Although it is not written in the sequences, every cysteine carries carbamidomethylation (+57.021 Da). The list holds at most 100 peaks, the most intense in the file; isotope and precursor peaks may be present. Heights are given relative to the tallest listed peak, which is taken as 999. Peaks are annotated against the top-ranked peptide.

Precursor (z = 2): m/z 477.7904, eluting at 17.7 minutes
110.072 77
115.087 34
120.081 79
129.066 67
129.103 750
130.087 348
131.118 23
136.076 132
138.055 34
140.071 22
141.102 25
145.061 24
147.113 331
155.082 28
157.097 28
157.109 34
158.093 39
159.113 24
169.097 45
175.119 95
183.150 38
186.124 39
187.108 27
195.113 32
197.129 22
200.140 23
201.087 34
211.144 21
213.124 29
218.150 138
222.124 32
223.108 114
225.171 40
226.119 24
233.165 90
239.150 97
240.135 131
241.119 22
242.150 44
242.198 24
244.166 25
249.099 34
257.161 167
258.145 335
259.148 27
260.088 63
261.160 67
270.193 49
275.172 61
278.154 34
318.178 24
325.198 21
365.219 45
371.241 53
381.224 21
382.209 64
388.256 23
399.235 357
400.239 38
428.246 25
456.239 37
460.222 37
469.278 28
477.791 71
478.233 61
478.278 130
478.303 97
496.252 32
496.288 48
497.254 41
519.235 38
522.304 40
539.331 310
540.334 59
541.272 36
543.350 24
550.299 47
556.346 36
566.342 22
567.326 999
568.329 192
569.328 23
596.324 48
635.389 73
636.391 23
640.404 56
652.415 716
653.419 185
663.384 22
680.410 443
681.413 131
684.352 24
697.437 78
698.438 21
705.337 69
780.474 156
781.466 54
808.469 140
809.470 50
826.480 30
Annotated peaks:
| m/z | ion |
|---|---|
| 129.103 | y1-H2O |
| 130.087 | y1-NH3 |
| 141.102 | internal PA-CO |
| 147.113 | y1 |
| 169.097 | internal PA |
| 240.135 | b4-NH3 2+ |
| 242.150 | internal IQ |
| 242.198 | a2 |
| 257.161 | y2-H2O |
| 258.145 | y2-NH3 |
| 259.148 | y2-NH3 isotope |
| 270.193 | b2 |
| 275.172 | y2 |
| 371.241 | a3 |
| 381.224 | b3-H2O |
| 382.209 | b3-NH3 |
| 388.256 | y3 |
| 399.235 | b3 |
| 400.239 | b3 isotope |
| 469.278 | prec-NH3 2+ |
| 477.791 | prec 2+ |
| 496.288 | b4 |
| 539.331 | a5 |
| 540.334 | a5 isotope |
| 550.299 | b5-NH3 |
| 556.346 | y5 |
| 567.326 | b5 |
| 568.329 | b5 isotope |
| 569.328 | b5 2nd isotope |
| 652.415 | a6 |
| 653.419 | a6 isotope |
| 663.384 | b6-NH3 |
| 680.410 | b6 |
| 681.413 | b6 isotope |
| 780.474 | a7 |
| 808.469 | b7 |
| 809.470 | b7 isotope |
Ranked matches: {"RLEPAIQK": "near certain"}
Mods: none; Formula: C42H75N13O12; Calculated monoisotopic mass: 953.5658 Da; Explained intensity: 69%; Backbone bonds with an ion: 6 of 7; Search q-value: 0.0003; Organism: Mus musculus; Measured neutral mass: 953.566 Da; Order taken from the database: R1-L2

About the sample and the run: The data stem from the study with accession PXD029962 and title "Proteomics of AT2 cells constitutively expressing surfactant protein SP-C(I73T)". The biological source of the sample is Mus musculus. The peptides result from digestion with trypsin. Tandem mass spectra were obtained on Q Exactive HF by means of HCD fragmentation.